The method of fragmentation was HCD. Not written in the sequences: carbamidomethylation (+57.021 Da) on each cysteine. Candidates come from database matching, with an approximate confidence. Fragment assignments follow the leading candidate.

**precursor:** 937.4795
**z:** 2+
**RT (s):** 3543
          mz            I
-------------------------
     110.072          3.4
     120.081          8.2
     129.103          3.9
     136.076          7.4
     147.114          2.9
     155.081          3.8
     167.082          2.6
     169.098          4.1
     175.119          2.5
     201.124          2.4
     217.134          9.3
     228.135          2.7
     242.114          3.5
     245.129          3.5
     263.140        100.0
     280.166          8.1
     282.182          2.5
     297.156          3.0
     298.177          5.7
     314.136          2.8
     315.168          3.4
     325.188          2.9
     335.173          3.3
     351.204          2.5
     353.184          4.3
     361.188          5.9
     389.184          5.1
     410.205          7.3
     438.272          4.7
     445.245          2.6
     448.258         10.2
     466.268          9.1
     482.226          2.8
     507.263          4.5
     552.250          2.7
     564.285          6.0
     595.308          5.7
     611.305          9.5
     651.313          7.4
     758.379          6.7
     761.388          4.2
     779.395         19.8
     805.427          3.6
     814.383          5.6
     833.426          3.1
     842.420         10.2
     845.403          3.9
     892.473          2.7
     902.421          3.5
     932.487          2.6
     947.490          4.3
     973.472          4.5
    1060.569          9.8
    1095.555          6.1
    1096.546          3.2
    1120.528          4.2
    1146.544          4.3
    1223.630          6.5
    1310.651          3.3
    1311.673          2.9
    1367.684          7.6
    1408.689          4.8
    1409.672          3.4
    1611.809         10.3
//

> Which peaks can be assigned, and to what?
ion	m/z
y2 +PF	263.14
y3 +F	410.21
y4 +P	507.26
y5 +G	564.29
y6 +S	651.31
y7 +Y	814.38
y10 +PAL	1095.56
y13 +PTD	1408.69
b2 +PA	169.10
b4 +PS	353.18
b5 +L	466.27
b8 +PTD	779.40
b10 +PA	947.49
b11 +L	1060.57
b12 +Y	1223.63
b13 +S	1310.65
b14 +G	1367.68
b16 +PF	1611.81
y2-H2O	245.13
b4-H2O	335.17
b5-H2O	448.26
b8-H2O	761.39
a4	325.19
a5	438.27
internal-GP	155.08
internal-SL	201.12
internal-SGP	242.11
internal-PSL-H2O	280.17
internal-PAL	282.18
internal-PSL	298.18
internal-PTD	314.14
internal-SGPF	389.18
internal-PALY	445.25
internal-PTDPA	482.23
internal-PTDPAL	595.31
internal-PSLPTD	611.31
Imm-F	120.08
Imm-Y	136.08

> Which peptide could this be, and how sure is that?
PAPSLPTDPALYSGPFPF [90%]

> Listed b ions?
b2, b4, b5, b8, b10, b11, b12, b13, b14 and b16.

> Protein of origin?
Decapping and exoribonuclease protein (DXO, O77932), residues 25 to 42.

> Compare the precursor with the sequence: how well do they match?
theoretical_mz=937.4722; error=+7.8 ppm.

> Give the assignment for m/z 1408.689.
mz=1408.689; ion=y13; description=the last 13 residues (PTDPALYSGPFPF), charge 1+